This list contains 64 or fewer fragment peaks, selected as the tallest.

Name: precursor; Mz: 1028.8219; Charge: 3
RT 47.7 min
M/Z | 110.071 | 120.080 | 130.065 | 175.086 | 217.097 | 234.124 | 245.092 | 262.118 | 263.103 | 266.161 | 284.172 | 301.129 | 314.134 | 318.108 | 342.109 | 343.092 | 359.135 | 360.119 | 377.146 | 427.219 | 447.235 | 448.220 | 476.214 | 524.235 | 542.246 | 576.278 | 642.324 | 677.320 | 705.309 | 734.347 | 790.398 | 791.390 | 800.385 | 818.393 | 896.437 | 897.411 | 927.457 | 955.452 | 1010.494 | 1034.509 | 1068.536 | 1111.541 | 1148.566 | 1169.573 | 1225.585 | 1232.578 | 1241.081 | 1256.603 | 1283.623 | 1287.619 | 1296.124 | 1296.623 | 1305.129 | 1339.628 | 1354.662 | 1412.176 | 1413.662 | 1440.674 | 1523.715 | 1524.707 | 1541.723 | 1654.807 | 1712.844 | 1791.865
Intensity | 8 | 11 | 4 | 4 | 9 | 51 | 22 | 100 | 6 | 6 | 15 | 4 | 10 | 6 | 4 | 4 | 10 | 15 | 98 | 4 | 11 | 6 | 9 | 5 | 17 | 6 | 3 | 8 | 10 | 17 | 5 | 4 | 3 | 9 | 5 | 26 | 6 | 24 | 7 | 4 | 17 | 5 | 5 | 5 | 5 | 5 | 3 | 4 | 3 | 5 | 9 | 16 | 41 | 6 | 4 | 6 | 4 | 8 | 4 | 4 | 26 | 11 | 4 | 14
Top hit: NFDVPTDLDYLHITTNNTIYGTEYHK 0.99
Chemical formula: C139H202N34O46 | Calculated mass: 3083.4512 Da | Error: -2.4 ppm | Explained intensity: 83% | Bond coverage: 20 of 25 | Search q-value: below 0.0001 | Source protein: Phosphoserine aminotransferase (serC, A0A2D3L5L3) | Location: 130-155 | Species: Prevotella intermedia | Order not shown by the fragments: N1-F2, T6-D7, L8-D9, Y10-L11, H25-K26
Assigned peaks: b2 at 262.118; b3 at 377.146; a2 at 234.124; y22++ at 1305.129; y13 at 1541.723; y7 at 897.411; b2-NH3 at 245.092; internal-PTDLD at 542.246; y6 at 734.347; y22-NH3++ at 1296.623; y2 at 284.172; b3-NH3 at 360.119; y15 at 1791.865; y14 at 1654.807; Imm-F at 120.080; y3 at 447.235; b3-H2O at 359.135; internal-PTDLDY at 705.309; internal-PTD at 314.134; b4 at 476.214; y22-H2O++ at 1296.124; Imm-H at 110.071; y12 at 1440.674; y5 at 677.320; y8 at 1010.494; y2-H2O at 266.161; y4 at 576.278; a4 at 448.220; internal-FD at 263.103; y24++ at 1412.176; y11 at 1339.628; y15++ at 896.437; y19++ at 1148.566; y10 at 1225.585; y9 at 1111.541; y17++ at 1034.509; internal-PTDL at 427.219; internal-YH at 301.129; y13-NH3 at 1524.707; y13-H2O at 1523.715; y23++ at 1354.662; y21++ at 1256.603

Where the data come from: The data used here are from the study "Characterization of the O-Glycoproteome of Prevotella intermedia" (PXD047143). Organism: Prevotella intermedia ATCC 25611 = DSM 20706. Digest: trypsin. MS/MS acquired on Orbitrap Fusion Lumos.